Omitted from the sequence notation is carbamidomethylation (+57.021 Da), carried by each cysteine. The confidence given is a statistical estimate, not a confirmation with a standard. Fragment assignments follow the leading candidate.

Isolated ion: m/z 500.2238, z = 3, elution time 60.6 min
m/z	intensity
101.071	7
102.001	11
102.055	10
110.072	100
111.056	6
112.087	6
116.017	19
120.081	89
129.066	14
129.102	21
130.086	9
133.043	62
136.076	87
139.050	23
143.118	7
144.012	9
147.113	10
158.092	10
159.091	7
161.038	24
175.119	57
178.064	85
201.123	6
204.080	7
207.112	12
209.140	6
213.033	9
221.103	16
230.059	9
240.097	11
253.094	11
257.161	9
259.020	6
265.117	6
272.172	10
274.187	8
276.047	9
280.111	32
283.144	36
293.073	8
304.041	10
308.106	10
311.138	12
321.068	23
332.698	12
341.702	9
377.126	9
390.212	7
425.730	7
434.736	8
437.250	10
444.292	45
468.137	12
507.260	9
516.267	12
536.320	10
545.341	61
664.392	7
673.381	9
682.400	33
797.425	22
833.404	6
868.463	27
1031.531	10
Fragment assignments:
| m/z | ion |
|---|---|
| 175.119 | y1 |
| 274.187 | y2 |
| 444.292 | y4 |
| 545.341 | y5 |
| 682.400 | y6 |
| 341.702 | y6^2 |
| 797.425 | y7 |
| 868.463 | y8 |
| 434.736 | y8^2 |
| 1031.531 | y9 |
| 516.267 | y9^2 |
| 321.068 | b2 |
| 468.137 | b3 |
| 158.092 | y1-NH3 |
| 257.161 | y2-NH3 |
| 664.392 | y6-H2O |
| 332.698 | y6-H2O^2 |
| 390.212 | y7-H2O^2 |
| 425.730 | y8-H2O^2 |
| 507.260 | y9-H2O^2 |
| 133.043 | a1 |
| 293.073 | a2 |
| 253.094 | internal-DH |
| 280.111 | internal-CF-CO |
| 283.144 | internal-FY-CO |
| 308.106 | internal-CF |
| 311.138 | internal-FY |
| 110.072 | H immonium |
| 112.087 | R-NH3 immonium |
| 120.081 | F immonium |
| 136.076 | Y immonium |
Ranked matches:
1. CCFYADHTGLVR (tentative)
2. CCFYADHTGIVR (tentative)
Measured neutral mass: 1497.650 Da

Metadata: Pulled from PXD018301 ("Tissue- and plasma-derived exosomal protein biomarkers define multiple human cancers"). The study covers Homo sapiens and Mus musculus. Recorded for this sample: strain: Pan02 (pancreatic cancer cell line); material: exosomes from cell culture supernatant; extract: sequential ultracentrifugation, tryptic digest. The proteins had been digested by trypsin. Precursor fragmentation: HCD.